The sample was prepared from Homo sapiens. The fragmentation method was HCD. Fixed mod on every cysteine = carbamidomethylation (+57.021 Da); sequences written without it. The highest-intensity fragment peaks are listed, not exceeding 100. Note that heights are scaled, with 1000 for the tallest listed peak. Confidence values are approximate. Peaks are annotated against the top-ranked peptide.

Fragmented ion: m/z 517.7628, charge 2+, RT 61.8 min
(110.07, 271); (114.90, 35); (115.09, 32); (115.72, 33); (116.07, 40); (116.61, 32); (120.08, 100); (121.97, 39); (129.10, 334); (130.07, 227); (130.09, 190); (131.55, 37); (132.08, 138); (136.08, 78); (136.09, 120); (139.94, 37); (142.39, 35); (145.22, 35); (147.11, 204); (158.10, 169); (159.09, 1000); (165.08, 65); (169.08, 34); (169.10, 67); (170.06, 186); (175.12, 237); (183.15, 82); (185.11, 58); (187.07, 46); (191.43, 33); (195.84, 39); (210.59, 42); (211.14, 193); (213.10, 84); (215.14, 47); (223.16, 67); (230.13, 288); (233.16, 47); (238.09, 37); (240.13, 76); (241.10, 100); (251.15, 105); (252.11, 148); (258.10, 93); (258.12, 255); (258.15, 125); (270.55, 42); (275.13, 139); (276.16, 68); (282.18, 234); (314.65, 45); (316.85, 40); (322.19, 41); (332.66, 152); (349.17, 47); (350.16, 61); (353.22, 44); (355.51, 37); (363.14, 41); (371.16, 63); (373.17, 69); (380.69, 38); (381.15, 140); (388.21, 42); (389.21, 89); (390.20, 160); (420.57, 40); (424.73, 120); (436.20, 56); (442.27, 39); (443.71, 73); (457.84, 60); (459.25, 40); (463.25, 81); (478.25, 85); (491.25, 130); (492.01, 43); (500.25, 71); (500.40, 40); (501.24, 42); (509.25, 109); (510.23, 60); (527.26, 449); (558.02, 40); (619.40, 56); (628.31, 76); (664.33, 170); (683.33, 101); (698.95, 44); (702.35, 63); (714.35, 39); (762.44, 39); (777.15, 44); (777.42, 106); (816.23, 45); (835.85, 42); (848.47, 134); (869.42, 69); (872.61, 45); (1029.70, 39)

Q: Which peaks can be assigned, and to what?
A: 110.07 [immonium H] | 129.10 [y1-H2O] | 130.09 [y1-NH3] | 147.11 [y1] | 159.09 [immonium W] | 230.13 [a2] | 258.12 [b2] | 258.15 [y2-H2O] | 276.16 [y2] | 322.19 [ALH internal] | 332.66 [y5(2+)] | 363.14 [HNE-H2O internal] | 373.17 [y3-NH3] | 380.69 [y6-NH3(2+)] | 381.15 [HNE internal] | 388.21 [LHH internal] | 389.21 [y6(2+)] | 390.20 [y3] | 424.73 [y7(2+)] | 436.20 [b7-NH3(2+)] | 509.25 [parent-NH3(2+)] | 510.23 [y4-NH3] | 527.26 [y4]

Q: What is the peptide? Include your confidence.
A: WALHHNEK
Match probability: 99%
Alternatives: none